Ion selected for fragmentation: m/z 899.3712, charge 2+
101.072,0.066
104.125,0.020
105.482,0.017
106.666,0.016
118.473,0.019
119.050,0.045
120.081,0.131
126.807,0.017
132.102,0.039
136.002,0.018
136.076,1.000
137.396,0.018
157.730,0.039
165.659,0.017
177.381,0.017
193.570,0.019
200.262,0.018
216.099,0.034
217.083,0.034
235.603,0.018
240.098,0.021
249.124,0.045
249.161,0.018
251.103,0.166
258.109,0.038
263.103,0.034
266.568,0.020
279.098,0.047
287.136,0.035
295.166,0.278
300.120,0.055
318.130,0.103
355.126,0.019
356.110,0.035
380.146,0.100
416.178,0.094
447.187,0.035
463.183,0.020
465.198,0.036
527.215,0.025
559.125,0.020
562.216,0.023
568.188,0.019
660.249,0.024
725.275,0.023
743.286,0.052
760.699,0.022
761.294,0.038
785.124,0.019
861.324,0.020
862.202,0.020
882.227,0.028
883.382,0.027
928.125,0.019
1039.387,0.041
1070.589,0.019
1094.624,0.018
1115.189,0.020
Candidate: ASQEDETYDFTTDYI
Match confidence: 99%
Next best: nothing close
Mods: none | Chemical formula: C78H108N16O33 | Theoretical neutral mass: 1796.7265 Da | Matched intensity: 77% | Protein's organism: Mus musculus | Neutral mass: 1796.728 Da | Residues whose order the peaks leave open: A1-Q3, D5-E6, Y8-D9, F10-D13
Peak annotations: immonium Q = 101.072 | immonium F = 120.081 | y1+ = 132.102 | immonium Y = 136.076 | internal SQ = 216.099 | internal TD = 217.083 | internal QE-H2O = 240.098 | internal FT = 249.124 | internal YD-CO = 251.103 | internal QE = 258.109 | internal DF = 263.103 | internal YD = 279.098 | b3+ = 287.136 | y2+ = 295.166 | internal TTD-H2O = 300.120 | internal TTD = 318.130 | internal TYD = 380.146 | b4+ = 416.178 | internal DFTT = 465.198 | internal TYDF = 527.215 | b6+ = 660.249 | b7-H2O+ = 743.286 | b7+ = 761.294 | b9+ = 1039.387

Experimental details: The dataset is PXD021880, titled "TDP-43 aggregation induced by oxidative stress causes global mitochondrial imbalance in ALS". The sample was prepared from Mus musculus. Proteins were subjected to digestion with trypsin. The data come from Q Exactive HF. Note that fragments of known charge are reported as if singly charged.